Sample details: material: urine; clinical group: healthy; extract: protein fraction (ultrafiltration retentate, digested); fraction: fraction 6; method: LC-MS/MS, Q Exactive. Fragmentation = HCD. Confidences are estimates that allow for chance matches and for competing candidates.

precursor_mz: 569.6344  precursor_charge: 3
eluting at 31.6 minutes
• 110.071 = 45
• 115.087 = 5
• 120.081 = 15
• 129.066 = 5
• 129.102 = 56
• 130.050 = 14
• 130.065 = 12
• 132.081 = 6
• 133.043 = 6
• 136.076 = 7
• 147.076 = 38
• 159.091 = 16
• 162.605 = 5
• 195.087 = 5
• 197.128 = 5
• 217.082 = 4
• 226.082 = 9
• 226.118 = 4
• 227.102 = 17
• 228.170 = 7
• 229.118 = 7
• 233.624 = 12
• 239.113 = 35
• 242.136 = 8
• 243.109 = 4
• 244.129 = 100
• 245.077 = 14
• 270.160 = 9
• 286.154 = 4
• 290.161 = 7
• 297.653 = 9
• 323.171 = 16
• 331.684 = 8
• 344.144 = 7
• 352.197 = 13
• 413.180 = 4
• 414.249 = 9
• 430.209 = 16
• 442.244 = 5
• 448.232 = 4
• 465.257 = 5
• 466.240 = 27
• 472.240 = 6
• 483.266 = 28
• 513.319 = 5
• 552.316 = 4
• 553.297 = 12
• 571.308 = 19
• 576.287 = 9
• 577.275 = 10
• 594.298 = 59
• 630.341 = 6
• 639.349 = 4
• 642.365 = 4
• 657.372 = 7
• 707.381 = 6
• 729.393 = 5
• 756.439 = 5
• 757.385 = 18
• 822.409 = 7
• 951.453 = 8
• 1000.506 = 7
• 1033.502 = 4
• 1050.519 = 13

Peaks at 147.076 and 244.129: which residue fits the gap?
Gap: 97.053 | Match: proline (P) | Residue mass: 97.053

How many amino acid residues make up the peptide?
14 amino acid residues.

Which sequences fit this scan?
1) HTLNQIDEVKVWPQ (confident)

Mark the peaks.
110.071 imm. H; 129.066 y1-18; 130.050 y1-17; 147.076 y1; 159.091 imm. W; 217.082 int. DE-28; 226.118 y2-18; 227.102 y2-17; 228.170 int. VK; 229.118 int. ID; 233.624 b4(2+); 239.113 b2; 243.109 int. NQ; 244.129 y2; 245.077 int. DE; 286.154 int. VW; 297.653 b5(2+); 344.144 int. DEV; 352.197 b3; 413.180 y3-17; 414.249 int. KVW; 430.209 y3; 448.232 b4-18; 466.240 b4; 472.240 int. DEVK; 513.319 int. VKVW; 576.287 b5-18; 577.275 b5-17; 594.298 b5; 630.341 b11-18(2+); 639.349 b11(2+); 657.372 y5; 707.381 b6; 756.439 y6; 822.409 b7; 951.453 b8; 1000.506 y8; 1033.502 b9-17; 1050.519 b9

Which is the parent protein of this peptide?
Alpha-2-HS-glycoprotein (AHSG, P02765), residues 58 to 71.

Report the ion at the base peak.
m/z 244.129 is y2: the last 2 residues (PQ), charge 1+.

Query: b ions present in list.
b2, b3, b4, b5, b6, b7, b8, b9 and b11.

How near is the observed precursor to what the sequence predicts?
The expected m/z is 569.6335, making the error +1.5 ppm.